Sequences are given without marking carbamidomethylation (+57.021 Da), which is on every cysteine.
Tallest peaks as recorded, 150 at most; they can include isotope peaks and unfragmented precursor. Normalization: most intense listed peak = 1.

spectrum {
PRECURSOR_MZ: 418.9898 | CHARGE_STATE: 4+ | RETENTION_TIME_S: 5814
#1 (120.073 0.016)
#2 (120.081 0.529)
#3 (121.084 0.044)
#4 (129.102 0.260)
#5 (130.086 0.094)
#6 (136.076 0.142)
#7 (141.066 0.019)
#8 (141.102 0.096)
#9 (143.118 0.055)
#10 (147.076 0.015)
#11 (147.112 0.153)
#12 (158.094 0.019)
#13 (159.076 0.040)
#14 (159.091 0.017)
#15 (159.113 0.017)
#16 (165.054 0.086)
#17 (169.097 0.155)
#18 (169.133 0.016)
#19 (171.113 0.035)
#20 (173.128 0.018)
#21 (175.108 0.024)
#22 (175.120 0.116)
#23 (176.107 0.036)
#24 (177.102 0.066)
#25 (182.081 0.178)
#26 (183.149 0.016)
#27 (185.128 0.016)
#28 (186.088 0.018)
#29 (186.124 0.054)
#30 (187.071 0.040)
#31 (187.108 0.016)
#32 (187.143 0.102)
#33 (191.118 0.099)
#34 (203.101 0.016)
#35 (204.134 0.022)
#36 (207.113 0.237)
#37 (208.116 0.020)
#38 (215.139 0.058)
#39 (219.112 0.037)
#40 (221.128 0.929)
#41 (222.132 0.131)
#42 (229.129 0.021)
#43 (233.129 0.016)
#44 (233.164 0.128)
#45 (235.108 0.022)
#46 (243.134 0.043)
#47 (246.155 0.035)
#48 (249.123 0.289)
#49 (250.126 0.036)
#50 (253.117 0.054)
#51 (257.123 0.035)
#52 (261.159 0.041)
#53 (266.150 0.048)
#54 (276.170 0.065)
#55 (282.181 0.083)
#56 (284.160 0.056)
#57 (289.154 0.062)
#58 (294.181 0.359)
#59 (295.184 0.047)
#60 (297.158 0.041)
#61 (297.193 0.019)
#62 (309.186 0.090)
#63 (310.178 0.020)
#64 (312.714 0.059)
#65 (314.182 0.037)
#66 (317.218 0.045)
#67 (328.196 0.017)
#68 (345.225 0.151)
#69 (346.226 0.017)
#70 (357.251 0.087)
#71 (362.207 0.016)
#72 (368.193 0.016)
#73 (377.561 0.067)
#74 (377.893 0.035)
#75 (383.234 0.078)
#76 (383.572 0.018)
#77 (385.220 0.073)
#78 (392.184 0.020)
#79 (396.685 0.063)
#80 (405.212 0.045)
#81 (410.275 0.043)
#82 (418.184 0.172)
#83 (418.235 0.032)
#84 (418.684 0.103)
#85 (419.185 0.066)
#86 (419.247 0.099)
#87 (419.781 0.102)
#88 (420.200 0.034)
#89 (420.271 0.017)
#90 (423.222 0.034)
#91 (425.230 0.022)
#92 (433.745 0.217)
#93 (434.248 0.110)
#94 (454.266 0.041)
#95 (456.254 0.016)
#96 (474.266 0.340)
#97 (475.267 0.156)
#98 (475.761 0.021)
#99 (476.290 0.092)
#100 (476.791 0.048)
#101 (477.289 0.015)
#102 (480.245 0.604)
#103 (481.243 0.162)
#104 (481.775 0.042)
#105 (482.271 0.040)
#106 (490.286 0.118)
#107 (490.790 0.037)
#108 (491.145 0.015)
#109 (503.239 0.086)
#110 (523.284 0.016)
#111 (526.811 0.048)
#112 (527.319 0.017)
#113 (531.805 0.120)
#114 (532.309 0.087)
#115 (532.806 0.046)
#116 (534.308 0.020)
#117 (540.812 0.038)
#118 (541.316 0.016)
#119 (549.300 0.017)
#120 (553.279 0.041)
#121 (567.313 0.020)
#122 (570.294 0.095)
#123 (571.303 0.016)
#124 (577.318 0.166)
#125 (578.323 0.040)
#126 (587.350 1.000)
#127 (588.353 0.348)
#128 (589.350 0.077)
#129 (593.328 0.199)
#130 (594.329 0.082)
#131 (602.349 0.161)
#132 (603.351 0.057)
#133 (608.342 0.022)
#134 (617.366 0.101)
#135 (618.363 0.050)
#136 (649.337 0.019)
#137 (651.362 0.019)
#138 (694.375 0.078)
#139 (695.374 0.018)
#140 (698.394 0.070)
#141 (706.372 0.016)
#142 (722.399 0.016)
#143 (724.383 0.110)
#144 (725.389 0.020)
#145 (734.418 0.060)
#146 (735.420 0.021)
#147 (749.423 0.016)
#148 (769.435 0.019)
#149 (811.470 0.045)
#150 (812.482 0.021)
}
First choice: KGQAGQKPALTIGEFK - 99%
Modified residues: none
Chemical formula: C75H125N21O22
Backbone bonds with an ion: 12 of 15
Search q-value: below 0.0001
Fragment matches:
- 480.245: y4+
- 120.081: immonium F
- 294.181: y2+
- 129.102: y1-H2O+
- 433.745: b9++
- 593.328: y5+
- 481.243: y4+ isotope
- 169.097: b2-NH3+
- 147.112: y1+
- 531.805: b11-H2O++
- 490.286: b10++
- 434.248: b9++ isotope
- 570.294: b6+
- 130.086: y1-NH3+
- 532.309: b11-H2O++ isotope
- 282.181: int PAL
- 594.329: y5+ isotope
- 694.375: y6+
- 385.220: b4+
- 698.394: b7+
- 276.170: y2-H2O+
- 186.124: b2+
- 295.184: y2+ isotope
- 532.806: b11-H2O++ 2nd isotope
- 405.212: y3-H2O+
- 121.084: immonium F isotope
- 410.275: int KPAL
- 481.775: b10-NH3++
- 297.158: b3-NH3+
- 540.812: b11++
- 314.182: b3+
- 490.790: b10++ isotope
- 257.123: int GQA
- 423.222: y3+
- 425.230: b9-NH3++
- 297.193: int KPA
- 695.374: y6+ isotope
- 368.193: b4-NH3+
- 541.316: b11++ isotope
Likely also present: TFLEVAR, 2+, precursor 418.24. Ions: y1+ 175.120, y2+ 246.155, b2+ 249.123, y3+ 345.225, b3+ 362.207, y4+ 474.266, y5+ 587.350, y6+ 734.418

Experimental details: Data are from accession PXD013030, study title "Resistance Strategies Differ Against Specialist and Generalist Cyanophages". Conditions of this sample: organism: Synechococcus; treatment: cyanophage infection. Proteolysis was carried out with trypsin. The peptide ions were fragmented by HCD; the mass spectrometer was Q Exactive.